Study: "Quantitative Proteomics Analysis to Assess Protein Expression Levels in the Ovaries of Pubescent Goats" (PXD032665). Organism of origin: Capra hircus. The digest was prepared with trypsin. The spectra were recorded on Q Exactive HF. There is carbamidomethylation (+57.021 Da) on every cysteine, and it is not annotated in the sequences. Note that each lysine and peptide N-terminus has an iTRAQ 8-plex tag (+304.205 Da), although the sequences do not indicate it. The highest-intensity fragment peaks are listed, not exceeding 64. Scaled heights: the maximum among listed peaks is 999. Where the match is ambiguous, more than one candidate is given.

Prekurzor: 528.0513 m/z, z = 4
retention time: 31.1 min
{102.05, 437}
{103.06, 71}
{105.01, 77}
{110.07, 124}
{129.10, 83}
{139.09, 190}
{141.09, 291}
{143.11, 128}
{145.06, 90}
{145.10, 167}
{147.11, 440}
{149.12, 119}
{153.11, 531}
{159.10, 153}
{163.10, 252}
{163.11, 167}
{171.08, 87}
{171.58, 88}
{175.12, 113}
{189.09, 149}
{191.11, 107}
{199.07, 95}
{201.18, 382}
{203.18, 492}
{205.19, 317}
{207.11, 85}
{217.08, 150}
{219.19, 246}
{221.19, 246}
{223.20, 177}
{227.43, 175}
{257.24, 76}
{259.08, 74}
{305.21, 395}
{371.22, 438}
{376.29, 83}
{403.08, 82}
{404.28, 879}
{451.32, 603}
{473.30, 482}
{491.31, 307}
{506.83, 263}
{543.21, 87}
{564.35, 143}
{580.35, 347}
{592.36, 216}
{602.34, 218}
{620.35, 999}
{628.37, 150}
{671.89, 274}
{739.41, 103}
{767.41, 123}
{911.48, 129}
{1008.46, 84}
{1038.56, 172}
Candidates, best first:
1. VSEFSGAN[Deamidated]KEK - 99%
Monoisotopic mass: 2108.1882 Da | Precursor error: -5.7 ppm | Share of listed intensity explained: 45% | Bonds covered: 9 of 10 | Precursor neutral mass: 2108.176 Da
Ion assignments: [(102.05, "immonium E"), (305.21, "tag ion"), (376.29, "a1+"), (404.28, "b1+"), (451.32, "y1+"), (473.30, "b2-H2O+"), (491.31, "b2+"), (506.83, "y3++"), (564.35, "y4++"), (580.35, "y2+"), (592.36, "a3+"), (602.34, "b3-H2O+"), (620.35, "b3+"), (628.37, "y6++"), (671.89, "y7++")]